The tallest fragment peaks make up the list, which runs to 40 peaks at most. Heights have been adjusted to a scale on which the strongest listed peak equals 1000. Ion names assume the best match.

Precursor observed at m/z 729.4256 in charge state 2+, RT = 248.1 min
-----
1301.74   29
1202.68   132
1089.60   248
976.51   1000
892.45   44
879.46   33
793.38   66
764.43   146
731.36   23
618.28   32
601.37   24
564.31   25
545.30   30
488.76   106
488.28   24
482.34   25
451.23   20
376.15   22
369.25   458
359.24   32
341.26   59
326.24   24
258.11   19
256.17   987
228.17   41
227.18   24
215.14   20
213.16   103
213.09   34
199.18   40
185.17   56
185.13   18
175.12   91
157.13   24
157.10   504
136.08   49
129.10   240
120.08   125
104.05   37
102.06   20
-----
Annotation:
175.12: y1 +R
359.24: y3 +IA
488.28: y4 +E
601.37: y5 +L
764.43: y6 +Y
879.46: y7 +D
976.51: y8 +P
488.76: y8 2+
1089.60: y9 +L
545.30: y9 2+
1202.68: y10 +I
1301.74: y11 +V
157.10: b1 +[Carbamyl]-I
256.17: b2 +V
369.25: b3 +I
482.34: b4 +L
129.10: a1
228.17: a2
341.26: a3
157.13: internal-IA-CO
185.13: internal-IA
185.17: internal-VI-CO
199.18: internal-IL-CO
213.09: internal-PD
213.16: internal-VI
227.18: internal-IL
326.24: internal-VIL
376.15: internal-PDY
618.28: internal-PDYLE
731.36: internal-PDYLEI
102.06: E immonium
136.08: Y immonium
Suggested sequence: [Carbamyl]-IVILPDYLEIAR 99%
Calculated monoisotopic mass: 1456.8290 Da; Error: +5.3 ppm; Share of listed intensity explained: 93%; Bond coverage: 10 of 11; Neutral mass: 1456.837 Da

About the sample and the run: The sample was obtained from Homo sapiens. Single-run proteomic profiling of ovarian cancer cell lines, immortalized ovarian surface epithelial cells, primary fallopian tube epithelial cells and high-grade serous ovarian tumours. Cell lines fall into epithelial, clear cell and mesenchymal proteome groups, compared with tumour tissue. Experimental condition: material: cell line; strain: IGROV1. Cleaved with trypsin. Precursors were fragmented using HCD.